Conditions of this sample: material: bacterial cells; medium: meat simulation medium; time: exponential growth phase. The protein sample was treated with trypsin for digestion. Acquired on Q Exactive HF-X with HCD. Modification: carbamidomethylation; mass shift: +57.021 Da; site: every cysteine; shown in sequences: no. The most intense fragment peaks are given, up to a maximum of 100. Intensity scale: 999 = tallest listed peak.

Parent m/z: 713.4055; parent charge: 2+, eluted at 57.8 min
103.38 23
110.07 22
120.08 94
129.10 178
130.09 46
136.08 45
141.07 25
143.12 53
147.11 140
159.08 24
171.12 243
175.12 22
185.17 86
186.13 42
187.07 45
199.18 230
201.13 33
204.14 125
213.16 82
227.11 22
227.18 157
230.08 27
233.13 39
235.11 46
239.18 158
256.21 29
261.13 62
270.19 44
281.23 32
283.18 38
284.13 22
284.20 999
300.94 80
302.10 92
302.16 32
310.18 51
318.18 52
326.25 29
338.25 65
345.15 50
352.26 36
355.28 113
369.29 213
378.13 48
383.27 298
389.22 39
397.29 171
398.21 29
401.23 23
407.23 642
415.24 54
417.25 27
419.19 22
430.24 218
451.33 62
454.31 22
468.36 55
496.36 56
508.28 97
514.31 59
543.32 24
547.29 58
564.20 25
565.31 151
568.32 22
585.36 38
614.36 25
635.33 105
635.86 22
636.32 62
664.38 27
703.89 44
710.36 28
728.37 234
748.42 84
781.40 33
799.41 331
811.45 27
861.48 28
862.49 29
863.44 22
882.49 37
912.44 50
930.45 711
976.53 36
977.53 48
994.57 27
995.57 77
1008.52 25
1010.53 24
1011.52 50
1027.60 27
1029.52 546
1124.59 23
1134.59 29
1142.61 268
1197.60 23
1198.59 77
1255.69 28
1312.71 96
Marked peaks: 147.11 (y1), 310.18 (y2), 407.23 (y3), 508.28 (y4), 565.31 (y5), 728.37 (y6), 799.41 (y7), 930.45 (y8), 1029.52 (y9), 1142.61 (y10), 1255.69 (y11), 1312.71 (y12), 171.12 (b2), 284.20 (b3), 397.29 (b4), 496.36 (b5), 129.10 (y1-H2O), 130.09 (y1-NH3), 389.22 (y3-H2O), 547.29 (y5-H2O), 710.36 (y6-H2O), 781.40 (y7-H2O), 912.44 (y8-H2O), 1011.52 (y9-H2O), 1124.59 (y10-H2O), 143.12 (a2), 256.21 (a3), 369.29 (a4), 468.36 (a5), 141.07 (int GT-H2O), 159.08 (int GT), 185.17 (int LV-CO), 199.18 (int LL-CO), 213.16 (int LV), 227.18 (int LL), 233.13 (int PY-CO), 235.11 (int AY), 261.13 (int PY), 302.16 (int VMA), 326.25 (int LLV), 383.27 (int GLLV), 415.24 (int LVMA), 136.08 (imm Y)
Sequence: IGLLVMAYGTPYK (0.99)
Modifications: none; Calculated monoisotopic mass: 1424.7738 Da; Precursor error: +15.9 ppm; Explained intensity: 71%; Backbone bonds with an ion: 12 of 12; Protein: Coproporphyrin III ferrochelatase (hemH, A0A2X0R689); Measured neutral mass: 1424.796 Da; Residues whose order the peaks leave open: none